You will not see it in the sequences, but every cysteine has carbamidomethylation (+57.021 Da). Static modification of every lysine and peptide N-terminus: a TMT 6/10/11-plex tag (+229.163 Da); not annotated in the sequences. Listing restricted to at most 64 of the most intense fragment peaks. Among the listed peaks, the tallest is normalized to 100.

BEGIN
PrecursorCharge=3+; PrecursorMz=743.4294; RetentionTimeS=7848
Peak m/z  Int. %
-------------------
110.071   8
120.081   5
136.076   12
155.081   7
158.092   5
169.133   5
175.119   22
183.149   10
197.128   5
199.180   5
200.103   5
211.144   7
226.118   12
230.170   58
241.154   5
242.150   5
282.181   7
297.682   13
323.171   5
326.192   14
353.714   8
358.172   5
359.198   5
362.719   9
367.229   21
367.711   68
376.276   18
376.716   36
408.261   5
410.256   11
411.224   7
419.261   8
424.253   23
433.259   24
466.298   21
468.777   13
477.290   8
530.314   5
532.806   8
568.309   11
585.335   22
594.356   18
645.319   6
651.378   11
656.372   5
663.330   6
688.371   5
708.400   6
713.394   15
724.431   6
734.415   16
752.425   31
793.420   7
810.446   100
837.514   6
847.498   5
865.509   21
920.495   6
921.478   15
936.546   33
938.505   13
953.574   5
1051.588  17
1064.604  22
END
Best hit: HVQGTLAQLLQPGAPLAER
Match probability: 0.99
Lower-ranked matches: n/a
Modified residues: only the fixed ones
Chemical formula: C96[13C]4H167N28[15N]O28
Calculated mass: 2227.2640 Da
Share of listed intensity explained: 85%
Bonds covered: 15 of 18
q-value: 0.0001
Protein: CD93 (CD93, M5DFC0)
Labelled peaks:
110.071  imm H
155.081  PG internal
158.092  y1-NH3
175.119  y1
183.149  PL-CO internal
200.103  AQ internal
211.144  PL internal
226.118  QP internal
230.170  intact tag
242.150  QL internal
282.181  APL internal
297.682  b3^2+
323.171  PGAP internal
326.192  b4^2+
358.172  y3-NH3
367.229  b1
367.711  b5-H2O^2+
376.716  b5^2+
411.224  PLAE internal
424.253  b6-H2O^2+
433.259  b6^2+
466.298  b2
468.777  b7^2+
532.806  b8^2+
568.309  y5-NH3
585.335  y5
594.356  b3
651.378  b4
656.372  y6
713.394  y7
724.431  a5
734.415  b5-H2O
752.425  b5
793.420  y8-NH3
810.446  y8
837.514  a6
847.498  b6-H2O
865.509  b6
920.495  y9-H2O
921.478  y9-NH3
936.546  b7
938.505  y9
1051.588  y10
1064.604  b8

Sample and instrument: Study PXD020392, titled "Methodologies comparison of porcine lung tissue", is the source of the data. The sample was taken from Sus scrofa domesticus. Conditions of this sample: material: lung tissue; tmt mix: control and hydrogen sulfide inhalation lung samples; fraction: fraction 4. Digestion: trypsin. The spectra come from Orbitrap Fusion Lumos, and fragmentation was by HCD.